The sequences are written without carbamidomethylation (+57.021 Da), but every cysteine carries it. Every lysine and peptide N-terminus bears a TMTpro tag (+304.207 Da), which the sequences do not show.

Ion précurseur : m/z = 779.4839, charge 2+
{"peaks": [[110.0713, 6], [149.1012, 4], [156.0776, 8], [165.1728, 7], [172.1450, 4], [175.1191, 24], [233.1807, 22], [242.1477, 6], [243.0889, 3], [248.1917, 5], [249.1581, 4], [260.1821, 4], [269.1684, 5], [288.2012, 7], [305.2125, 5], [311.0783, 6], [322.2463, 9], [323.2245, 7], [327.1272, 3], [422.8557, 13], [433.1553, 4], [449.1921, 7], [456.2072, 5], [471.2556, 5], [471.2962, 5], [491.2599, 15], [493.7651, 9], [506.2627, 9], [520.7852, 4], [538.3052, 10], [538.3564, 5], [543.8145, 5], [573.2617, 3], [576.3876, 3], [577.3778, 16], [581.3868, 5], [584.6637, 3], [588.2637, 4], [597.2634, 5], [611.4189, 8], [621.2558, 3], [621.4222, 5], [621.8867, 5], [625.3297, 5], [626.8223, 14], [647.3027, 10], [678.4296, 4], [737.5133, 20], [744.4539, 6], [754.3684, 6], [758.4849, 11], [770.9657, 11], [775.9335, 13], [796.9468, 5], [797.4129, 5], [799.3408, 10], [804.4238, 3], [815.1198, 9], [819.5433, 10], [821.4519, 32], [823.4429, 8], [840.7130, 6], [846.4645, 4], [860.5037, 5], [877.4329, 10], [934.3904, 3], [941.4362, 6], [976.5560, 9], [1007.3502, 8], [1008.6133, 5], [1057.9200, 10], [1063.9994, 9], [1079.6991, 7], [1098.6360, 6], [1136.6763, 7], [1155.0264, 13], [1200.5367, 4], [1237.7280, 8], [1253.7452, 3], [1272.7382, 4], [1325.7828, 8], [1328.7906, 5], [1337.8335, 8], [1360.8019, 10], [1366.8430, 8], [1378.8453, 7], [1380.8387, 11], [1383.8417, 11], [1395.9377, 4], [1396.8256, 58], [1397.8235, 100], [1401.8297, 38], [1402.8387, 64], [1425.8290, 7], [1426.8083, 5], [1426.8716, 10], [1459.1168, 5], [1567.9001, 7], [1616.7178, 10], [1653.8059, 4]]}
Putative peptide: KPVSSYLR
Chance of being right: 90%
Competing matches: none
PTMs: only the fixed ones
Calculated monoisotopic mass: 1556.9536 Da
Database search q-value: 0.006
Source protein: Transcription factor A, mitochondrial (TFAM, Q00059)
Position in protein: 52-59
Species: Homo sapiens
What each peak is: 175.1191 = y1+, 288.2012 = y2+, 538.3052 = y4+, 625.3297 = y5+, 821.4519 = y7+, 737.5133 = b1+, 1383.8417 = b7+, 804.4238 = y7-NH3+, 1253.7452 = b6-NH3+, 1366.8430 = b7-NH3+, 770.9657 = precursor-NH3++, 305.2125 = whole tag

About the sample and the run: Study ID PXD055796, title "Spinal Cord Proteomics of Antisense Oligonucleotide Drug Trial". The biological material was derived from Homo sapiens. Sample conditions: run type: fraction series; material: spinal cord tissue; extract: high-pH reversed-phase peptide fraction; fraction: 28. The digestion used trypsin. Instrument: Orbitrap Astral; fragmentation: HCD.